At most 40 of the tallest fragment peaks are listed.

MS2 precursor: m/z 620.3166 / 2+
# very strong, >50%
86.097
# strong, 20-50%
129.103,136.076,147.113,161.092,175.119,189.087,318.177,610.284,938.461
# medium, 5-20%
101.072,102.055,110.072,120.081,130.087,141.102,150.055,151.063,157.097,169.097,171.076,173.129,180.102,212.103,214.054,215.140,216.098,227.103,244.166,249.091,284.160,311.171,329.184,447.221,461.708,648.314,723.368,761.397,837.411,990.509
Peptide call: TSLTNLYEGNK
Confidence in the match: 99%
Other possibilities: none found
Calculated monoisotopic mass: 1238.6143 Da
Precursor mass error: +3.5 ppm
Explained intensity: 63%
Bond coverage: 8 of 10
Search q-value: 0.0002
From protein: Alpha-mannosidase (aman-2, Q2PJ74)
Location: 1117-1127
Organism: Caenorhabditis elegans
Precursor neutral mass: 1238.619 Da
Annotation:
ion	m/z
y1	147.113
y3	318.177
y4	447.221
y5	610.284
y6	723.368
y7	837.411
y8	938.461
b2	189.087
y1-H2O	129.103
y1-NH3	130.087
b2-H2O	171.076
b3-H2O	284.160
a2	161.092
int. LT	215.140
int. TN	216.098
int. LTN-H2O	311.171
int. LTN	329.184
immonium L/I	86.097
immonium E	102.055
immonium Y	136.076

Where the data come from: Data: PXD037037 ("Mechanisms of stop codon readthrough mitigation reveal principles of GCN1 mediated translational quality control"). The study covers Caenorhabditis elegans and Homo sapiens. Enzyme: trypsin. MS/MS on Q Exactive HF, fragmentation by HCD.